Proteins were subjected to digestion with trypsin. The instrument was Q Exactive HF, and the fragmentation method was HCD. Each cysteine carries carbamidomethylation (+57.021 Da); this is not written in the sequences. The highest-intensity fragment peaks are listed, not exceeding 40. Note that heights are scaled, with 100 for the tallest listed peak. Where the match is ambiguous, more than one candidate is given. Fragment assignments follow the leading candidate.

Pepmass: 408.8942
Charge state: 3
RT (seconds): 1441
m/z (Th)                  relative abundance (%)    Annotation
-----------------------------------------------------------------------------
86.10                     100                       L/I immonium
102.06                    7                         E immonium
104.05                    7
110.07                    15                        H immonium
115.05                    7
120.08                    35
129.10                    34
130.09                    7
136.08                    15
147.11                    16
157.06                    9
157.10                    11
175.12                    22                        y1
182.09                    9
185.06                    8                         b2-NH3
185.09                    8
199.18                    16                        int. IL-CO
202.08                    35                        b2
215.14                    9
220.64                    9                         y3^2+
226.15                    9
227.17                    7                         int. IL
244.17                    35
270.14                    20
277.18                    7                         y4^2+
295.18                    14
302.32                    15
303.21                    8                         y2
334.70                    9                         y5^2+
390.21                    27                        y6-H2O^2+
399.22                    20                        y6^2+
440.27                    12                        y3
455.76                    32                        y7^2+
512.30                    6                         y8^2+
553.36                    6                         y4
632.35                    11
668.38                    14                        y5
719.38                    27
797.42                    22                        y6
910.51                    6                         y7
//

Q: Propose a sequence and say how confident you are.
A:
1. SNILEDIHKR	0.99

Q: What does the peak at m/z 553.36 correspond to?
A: Peak m/z 553.36 -> y4: the last 4 residues (IHKR), charge 1+.

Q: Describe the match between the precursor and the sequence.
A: Calc. m/z 408.8947, error -1.2 ppm.

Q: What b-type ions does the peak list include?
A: b2.